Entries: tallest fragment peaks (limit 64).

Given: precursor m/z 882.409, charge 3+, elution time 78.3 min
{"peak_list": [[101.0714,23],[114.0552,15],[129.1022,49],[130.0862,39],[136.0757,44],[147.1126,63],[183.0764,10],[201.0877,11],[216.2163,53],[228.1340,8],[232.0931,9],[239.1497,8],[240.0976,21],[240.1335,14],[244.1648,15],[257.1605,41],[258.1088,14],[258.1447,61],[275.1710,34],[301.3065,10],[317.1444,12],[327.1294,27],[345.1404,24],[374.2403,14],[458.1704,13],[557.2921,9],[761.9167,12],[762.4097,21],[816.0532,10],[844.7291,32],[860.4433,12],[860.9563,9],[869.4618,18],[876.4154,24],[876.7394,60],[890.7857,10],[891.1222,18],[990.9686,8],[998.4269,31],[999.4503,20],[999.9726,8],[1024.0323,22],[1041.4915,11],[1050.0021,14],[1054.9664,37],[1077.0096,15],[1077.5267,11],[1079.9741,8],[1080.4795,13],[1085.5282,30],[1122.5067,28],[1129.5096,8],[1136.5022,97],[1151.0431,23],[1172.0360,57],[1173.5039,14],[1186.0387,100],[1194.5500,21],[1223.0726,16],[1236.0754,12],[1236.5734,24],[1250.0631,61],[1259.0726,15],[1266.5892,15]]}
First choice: [Acetyl]-ASGSMATSEEERSLRECELYVQK (0.99)
Molecular formula: C108H177N31O42S2
Protein: cAMP-dependent protein kinase type I-alpha regulatory subunit (Prkar1a, Q9DBC7)
Protein positions: 2-24
Protein's organism: Mus musculus
Observed mass: 2644.205 Da
Matched peaks: immonium Q = 101.0714 | b1 = 114.0552 | y1-18 = 129.1022 | y1-17 = 130.0862 | immonium Y = 136.0757 | y1 = 147.1126 | b2-18 = 183.0764 | b2 = 201.0877 | internal VQ = 228.1340 | internal SGS = 232.0931 | b3-18 = 240.0976 | y2-18 = 257.1605 | b3 = 258.1088 | y2-17 = 258.1447 | y2 = 275.1710 | a4 = 317.1444 | b4-18 = 327.1294 | b4 = 345.1404 | y3 = 374.2403 | b5-18 = 458.1704 | y12^2 = 762.4097 | y22^3 = 844.7291 | precursor-18^3 = 876.4154 | precursor-17^3 = 876.7394 | y16-17^2 = 990.9686 | b18^2 = 998.4269 | y17-17^2 = 1041.4915 | y17^2 = 1050.0021 | b19^2 = 1054.9664 | y18-17^2 = 1077.0096 | y18^2 = 1085.5282 | b20^2 = 1136.5022 | y19^2 = 1151.0431 | b21^2 = 1186.0387 | y20^2 = 1194.5500 | y21^2 = 1223.0726 | b22^2 = 1250.0631 | y22^2 = 1266.5892

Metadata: Sample: Mus musculus. Digestion: trypsin. The peptide ions were fragmented by HCD; the mass spectrometer was Q Exactive HF.